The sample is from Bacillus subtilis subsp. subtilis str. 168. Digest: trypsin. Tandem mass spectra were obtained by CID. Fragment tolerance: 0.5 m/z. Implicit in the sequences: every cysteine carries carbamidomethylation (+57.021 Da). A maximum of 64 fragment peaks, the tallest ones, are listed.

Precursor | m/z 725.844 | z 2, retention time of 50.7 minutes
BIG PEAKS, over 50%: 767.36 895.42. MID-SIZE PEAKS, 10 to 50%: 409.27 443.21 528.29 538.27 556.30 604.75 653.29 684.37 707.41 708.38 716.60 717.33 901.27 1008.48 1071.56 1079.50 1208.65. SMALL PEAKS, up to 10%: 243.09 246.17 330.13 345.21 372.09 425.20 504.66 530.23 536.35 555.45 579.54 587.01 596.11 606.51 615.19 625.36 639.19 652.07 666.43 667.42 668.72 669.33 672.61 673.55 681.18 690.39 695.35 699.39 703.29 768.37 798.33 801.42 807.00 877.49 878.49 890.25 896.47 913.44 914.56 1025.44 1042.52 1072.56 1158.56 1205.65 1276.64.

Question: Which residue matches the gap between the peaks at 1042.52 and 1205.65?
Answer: A residue mass of 163.06, that of tyrosine (Y), matches the observed gap of 163.13.

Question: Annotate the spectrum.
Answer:
  246.17 y2+ +AR
  409.27 y3+ +Y
  653.29 y5+ +DE
  767.36 y6+ +N
  895.42 y7+ +Q
  1008.48 y8+ +L
  1079.50 y9+ +A
  1208.65 y10+ +E
  604.75 y10++
  669.33 y11++ +E
  243.09 b2+ +LE
  372.09 b3+ +E
  443.21 b4+ +A
  556.30 b5+ +L
  684.37 b6+ +Q
  798.33 b7+ +N
  913.44 b8+ +D
  1042.52 b9+ +E
  1205.65 b10+ +Y
  1276.64 b11+ +A
  425.20 b4-H2O+
  666.43 b6-H2O+
  1025.44 b9-NH3+
  528.29 a5+
  538.27 y4+ or b5-H2O+
  716.60 precursor-H2O++
  768.37 y6+ M+1

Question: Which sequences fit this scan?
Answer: {"LEEALQNDEYAR": 0.99}

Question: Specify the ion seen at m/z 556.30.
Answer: What appears at m/z 556.30 is b5+, namely the first 5 residues (LEEAL), charge 1+.